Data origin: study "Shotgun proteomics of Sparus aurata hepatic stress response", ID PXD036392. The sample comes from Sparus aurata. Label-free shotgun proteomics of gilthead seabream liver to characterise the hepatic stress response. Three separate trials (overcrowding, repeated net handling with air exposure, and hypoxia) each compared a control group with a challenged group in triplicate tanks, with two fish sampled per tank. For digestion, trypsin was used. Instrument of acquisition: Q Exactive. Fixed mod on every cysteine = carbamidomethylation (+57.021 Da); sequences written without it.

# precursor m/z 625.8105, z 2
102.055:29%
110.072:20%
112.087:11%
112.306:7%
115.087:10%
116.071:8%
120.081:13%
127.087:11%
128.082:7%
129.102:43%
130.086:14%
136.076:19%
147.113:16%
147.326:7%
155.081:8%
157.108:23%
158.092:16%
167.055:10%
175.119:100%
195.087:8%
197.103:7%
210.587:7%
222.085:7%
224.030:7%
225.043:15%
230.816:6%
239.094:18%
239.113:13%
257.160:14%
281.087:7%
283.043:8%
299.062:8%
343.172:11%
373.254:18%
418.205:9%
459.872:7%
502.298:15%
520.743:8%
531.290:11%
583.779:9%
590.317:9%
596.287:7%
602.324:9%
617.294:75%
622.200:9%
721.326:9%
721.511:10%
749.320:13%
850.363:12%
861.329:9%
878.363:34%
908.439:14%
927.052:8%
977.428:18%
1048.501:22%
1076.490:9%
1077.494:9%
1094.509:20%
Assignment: RGEYNEEVVR
Chance of being right: 99%
Monoisotopic mass: 1249.6051 Da
Mass error: +1.1 ppm
Organism: Sparus aurata
Neutral mass: 1249.606 Da
Residues the ladder does not order: G2-E3, Y4-E6
Identified fragments: y1 = 175.119; p-NH3(2+) = 617.294; b7 = 878.363; imm. E = 102.055; y1-H2O = 157.108; a9 = 1048.501; y9 = 1094.509; imm. Y = 136.076; y3 = 373.254; b8 = 977.428; y1-NH3 = 158.092; y4 = 502.298; y7 = 908.439; y2-NH3 = 257.160; b6 = 749.320; a7 = 850.363; imm. R-NH3 = 112.087; b3 = 343.172; b7-NH3 = 861.329; b9 M+1 = 1077.494; a6 = 721.326; b9 = 1076.490; b2-NH3 = 197.103